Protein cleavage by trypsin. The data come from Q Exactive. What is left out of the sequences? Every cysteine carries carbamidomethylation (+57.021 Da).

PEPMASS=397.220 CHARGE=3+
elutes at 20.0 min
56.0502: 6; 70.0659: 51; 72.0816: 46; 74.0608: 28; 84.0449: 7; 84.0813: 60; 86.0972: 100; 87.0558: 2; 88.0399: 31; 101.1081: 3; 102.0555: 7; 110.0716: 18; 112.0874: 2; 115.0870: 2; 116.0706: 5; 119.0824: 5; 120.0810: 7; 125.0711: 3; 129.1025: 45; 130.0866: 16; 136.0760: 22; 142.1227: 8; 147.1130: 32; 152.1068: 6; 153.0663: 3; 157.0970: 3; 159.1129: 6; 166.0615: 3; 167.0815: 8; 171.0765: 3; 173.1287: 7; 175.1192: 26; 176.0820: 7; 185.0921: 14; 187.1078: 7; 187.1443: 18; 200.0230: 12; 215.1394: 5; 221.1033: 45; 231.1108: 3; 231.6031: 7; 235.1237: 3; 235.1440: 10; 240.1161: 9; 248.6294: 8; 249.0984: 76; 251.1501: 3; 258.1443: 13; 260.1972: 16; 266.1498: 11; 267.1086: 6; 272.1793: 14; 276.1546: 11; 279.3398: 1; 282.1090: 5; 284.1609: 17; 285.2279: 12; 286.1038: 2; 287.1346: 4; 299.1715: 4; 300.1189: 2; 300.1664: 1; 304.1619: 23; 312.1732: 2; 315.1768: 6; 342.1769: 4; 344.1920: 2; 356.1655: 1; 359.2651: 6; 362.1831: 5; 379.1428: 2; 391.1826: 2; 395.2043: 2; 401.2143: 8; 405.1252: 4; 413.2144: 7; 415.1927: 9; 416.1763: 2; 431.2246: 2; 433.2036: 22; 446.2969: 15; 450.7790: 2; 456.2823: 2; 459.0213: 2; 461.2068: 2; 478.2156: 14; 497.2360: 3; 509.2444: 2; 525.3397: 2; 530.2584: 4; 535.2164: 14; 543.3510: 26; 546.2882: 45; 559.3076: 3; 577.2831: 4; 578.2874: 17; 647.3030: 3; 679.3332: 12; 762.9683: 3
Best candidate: KTNSTDPSVLK
Reliability: 99%
Runners-up: n/a
Modified residues: none; Intensity explained: 46%; Cleavages seen: 7 of 10; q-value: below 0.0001; Residues whose order the peaks leave open: K1-N3, T5-D6
Peaks accounted for: imm P (70.07), imm V (72.08), y1(2+) (74.06), imm K-NH3 (84.08), imm L/I (86.10), imm N (87.06), imm D (88.04), a1 (101.11), y1-H2O (129.10), y1-NH3 (130.09), y1 (147.11), y4-NH3(2+) (215.14), y2 (260.20), internal PSV-H2O (266.15), y5(2+) (272.18), internal DPS-H2O (282.11), internal PSV (284.16), internal DPS (300.12), b3 (344.19), y3 (359.27), b4-H2O (413.21), b4 (431.22), y4 (446.30), y5-H2O (525.34), y5 (543.35), b6 (647.30)